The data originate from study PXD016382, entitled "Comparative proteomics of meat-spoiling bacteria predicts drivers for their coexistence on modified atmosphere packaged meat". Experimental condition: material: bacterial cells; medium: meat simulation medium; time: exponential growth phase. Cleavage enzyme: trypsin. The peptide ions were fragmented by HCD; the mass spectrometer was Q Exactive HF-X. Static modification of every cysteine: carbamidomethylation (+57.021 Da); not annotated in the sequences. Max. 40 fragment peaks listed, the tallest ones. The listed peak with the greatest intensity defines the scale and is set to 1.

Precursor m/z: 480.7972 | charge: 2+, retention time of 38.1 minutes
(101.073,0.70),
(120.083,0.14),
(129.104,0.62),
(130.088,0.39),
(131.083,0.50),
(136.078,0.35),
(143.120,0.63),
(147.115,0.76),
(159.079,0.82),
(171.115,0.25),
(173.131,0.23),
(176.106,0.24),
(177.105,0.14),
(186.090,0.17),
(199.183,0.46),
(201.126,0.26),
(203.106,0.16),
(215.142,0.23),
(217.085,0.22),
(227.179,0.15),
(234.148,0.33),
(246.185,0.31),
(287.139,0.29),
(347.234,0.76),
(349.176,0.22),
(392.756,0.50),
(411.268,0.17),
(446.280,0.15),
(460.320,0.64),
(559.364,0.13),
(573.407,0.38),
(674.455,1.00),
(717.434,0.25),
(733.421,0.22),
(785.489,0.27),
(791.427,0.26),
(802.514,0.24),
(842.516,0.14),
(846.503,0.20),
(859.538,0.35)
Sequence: TGQTILTVK (99%)
Share of listed intensity explained: 71% | Backbone bonds with an ion: 8 of 8 | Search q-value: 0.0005 | Observed mass: 959.580 Da | Residues the ladder does not order: none
Fragment assignments:
(101.073,0.70) = imm. Q,
(120.083,0.14) = unknown,
(129.104,0.62) = y1-H2O,
(130.088,0.39) = y1-NH3,
(131.083,0.50) = a2,
(136.078,0.35) = unknown,
(143.120,0.63) = unknown,
(147.115,0.76) = y1,
(159.079,0.82) = b2,
(171.115,0.25) = unknown,
(173.131,0.23) = internal TV-CO,
(176.106,0.24) = unknown,
(177.105,0.14) = unknown,
(186.090,0.17) = internal GQ,
(199.183,0.46) = internal IL-CO,
(201.126,0.26) = internal TV,
(203.106,0.16) = unknown,
(215.142,0.23) = internal TI,
(217.085,0.22) = unknown,
(227.179,0.15) = internal IL,
(234.148,0.33) = unknown,
(246.185,0.31) = y2,
(287.139,0.29) = b3,
(347.234,0.76) = y3,
(349.176,0.22) = unknown,
(392.756,0.50) = y7-H2O^2,
(411.268,0.17) = unknown,
(446.280,0.15) = unknown,
(460.320,0.64) = y4,
(559.364,0.13) = unknown,
(573.407,0.38) = y5,
(674.455,1.00) = y6,
(717.434,0.25) = unknown,
(733.421,0.22) = unknown,
(785.489,0.27) = y7-NH3,
(791.427,0.26) = unknown,
(802.514,0.24) = y7,
(842.516,0.14) = y8-NH3,
(846.503,0.20) = unknown,
(859.538,0.35) = y8